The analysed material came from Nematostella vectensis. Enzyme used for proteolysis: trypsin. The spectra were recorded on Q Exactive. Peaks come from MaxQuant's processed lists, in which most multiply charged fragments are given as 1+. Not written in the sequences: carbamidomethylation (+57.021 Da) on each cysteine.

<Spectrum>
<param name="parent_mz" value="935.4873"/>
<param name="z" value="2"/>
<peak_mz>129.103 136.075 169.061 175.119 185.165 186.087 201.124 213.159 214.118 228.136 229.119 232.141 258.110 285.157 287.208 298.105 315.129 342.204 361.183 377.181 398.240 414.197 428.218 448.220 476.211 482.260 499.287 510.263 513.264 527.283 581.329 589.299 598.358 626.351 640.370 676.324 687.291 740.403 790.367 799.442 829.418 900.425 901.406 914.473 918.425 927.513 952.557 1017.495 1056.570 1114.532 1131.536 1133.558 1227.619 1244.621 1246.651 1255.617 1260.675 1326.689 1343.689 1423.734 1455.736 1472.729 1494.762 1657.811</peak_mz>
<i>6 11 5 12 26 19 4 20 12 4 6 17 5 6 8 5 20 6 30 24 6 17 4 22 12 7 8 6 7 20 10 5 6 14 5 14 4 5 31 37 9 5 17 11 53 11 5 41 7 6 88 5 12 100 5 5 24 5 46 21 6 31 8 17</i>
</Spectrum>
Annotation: 175.12 -> y1; 232.14 -> y2; 361.18 -> y3; 476.21 -> y4; 589.30 -> y5; 676.32 -> y6; 790.37 -> y7; 918.43 -> y8; 1017.50 -> y9; 1131.54 -> y10; 1244.62 -> y11; 1343.69 -> y12; 1472.73 -> y13; 1657.81 -> y15; 829.42 -> y15^2; 213.16 -> b2; 398.24 -> b4; 527.28 -> b5; 626.35 -> b6; 900.43 -> y8-H2O; 901.41 -> y8-NH3; 185.17 -> a2; 499.29 -> a5; 598.36 -> a6; 186.09 -> int(GQ); 201.12 -> int(SL); 214.12 -> int(NV); 228.14 -> int(LN); 229.12 -> int(EV); 258.11 -> int(QE); 285.16 -> int(VGQ); 315.13 -> int(GQE); 342.20 -> int(EVL); 414.20 -> int(VGQE)
Sequences that fit:
1) LVGQEVLNVQNSLDEGR (confidence 0.99)
Calculated mass: 1868.9592 Da; Precursor error: +0.5 ppm; Matched intensity: 71%; From protein: Heparanase (NEMVEDRAFT_v1g242049, A7S0R9); Species: Nematostella vectensis